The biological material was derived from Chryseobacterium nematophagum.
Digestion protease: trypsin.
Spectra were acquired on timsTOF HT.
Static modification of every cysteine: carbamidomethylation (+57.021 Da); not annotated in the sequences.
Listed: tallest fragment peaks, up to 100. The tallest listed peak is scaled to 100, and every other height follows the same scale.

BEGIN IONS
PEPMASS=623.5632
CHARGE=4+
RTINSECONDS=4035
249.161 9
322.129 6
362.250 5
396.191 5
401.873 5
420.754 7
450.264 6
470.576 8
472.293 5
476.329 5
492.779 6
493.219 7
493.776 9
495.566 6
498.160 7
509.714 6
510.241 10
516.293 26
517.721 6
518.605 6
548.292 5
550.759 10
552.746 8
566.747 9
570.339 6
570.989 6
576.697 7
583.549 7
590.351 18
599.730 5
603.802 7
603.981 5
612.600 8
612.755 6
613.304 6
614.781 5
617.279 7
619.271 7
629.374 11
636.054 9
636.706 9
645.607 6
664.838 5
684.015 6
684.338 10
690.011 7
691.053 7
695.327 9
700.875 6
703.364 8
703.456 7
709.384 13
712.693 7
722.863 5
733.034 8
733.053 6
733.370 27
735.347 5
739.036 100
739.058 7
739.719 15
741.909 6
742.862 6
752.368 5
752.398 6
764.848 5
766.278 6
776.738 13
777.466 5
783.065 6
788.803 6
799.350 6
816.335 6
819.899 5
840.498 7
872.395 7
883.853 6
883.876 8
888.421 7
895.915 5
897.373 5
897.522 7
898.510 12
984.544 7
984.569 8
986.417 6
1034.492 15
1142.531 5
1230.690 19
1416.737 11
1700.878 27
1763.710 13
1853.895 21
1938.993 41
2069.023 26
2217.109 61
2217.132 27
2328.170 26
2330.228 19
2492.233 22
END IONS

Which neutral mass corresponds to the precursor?
2490.224 Da, found by subtracting 1.00728 from the m/z and multiplying the difference by 4.

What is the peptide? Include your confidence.
1) YIFETHFHADFVSGHLDLSKK | 99%

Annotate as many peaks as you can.
590.351: y5
840.498: y7
420.754: y7 2+
897.522: y8
984.544: y9
492.779: y9 2+
1230.690: y11
1416.737: y13
518.605: y14 3+
1700.878: y15
1938.993: y17
690.011: y18 3+
739.036: y19 3+
2328.170: y20
776.738: y20 3+
396.191: b6 2+
664.838: y12-NH3 2+
249.161: a2